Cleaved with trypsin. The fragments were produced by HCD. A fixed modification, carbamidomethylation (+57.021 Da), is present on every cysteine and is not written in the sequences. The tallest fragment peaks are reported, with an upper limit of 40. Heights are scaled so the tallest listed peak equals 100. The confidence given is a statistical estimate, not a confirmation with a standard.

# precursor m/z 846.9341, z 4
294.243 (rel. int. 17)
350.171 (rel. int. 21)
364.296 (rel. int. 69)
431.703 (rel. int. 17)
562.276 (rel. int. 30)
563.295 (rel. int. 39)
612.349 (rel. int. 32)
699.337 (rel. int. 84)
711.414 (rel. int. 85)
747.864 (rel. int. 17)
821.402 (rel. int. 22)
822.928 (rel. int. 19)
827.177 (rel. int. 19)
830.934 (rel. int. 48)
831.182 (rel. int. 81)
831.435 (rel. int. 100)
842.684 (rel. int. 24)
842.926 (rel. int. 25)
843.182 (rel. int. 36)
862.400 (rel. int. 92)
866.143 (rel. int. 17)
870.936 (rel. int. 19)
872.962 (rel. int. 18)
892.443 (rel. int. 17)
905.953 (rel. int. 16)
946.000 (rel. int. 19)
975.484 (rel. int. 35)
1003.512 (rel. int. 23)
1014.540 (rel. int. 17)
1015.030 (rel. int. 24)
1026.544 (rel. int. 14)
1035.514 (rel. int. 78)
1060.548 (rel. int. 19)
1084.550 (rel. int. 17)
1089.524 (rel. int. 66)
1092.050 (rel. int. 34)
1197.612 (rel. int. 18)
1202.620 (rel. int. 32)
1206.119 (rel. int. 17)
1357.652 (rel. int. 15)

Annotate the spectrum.
562.28: y4+, 699.34: y5+ +H, 350.17: y5++, 862.40: y6+ +Y, 431.70: y6++, 975.48: y7+ +L, 1089.52: y8+ +N, 1202.62: y9+ +L, 822.93: y13++, 946.00: y15++ +FV, 1014.54: y16++ +H, 612.35: b5+, 711.41: b6+ +V, 1084.55: b9+ +PM(ox)E, 1197.61: b10+ +L, 1357.65: b11+ +C, 747.86: b12++ +H, 821.40: b13++ +F, 870.94: b14++ +V, 1035.51: b17++ +SLE, 1092.05: b18++ +I, 830.93: precursor-CH4SO++++, 842.68: precursor-NH3++++, 831.18: precursor-CH4SO++++ M+1, 831.44: precursor-CH4SO++++ M+2

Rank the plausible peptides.
NRLVEVPM(ox)ELCHFVSLEILNLYHNCIR
Assignment confidence: secure, 99%

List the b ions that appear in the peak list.
b5, b6, b9, b10, b11, b12, b13, b14, b17 and b18.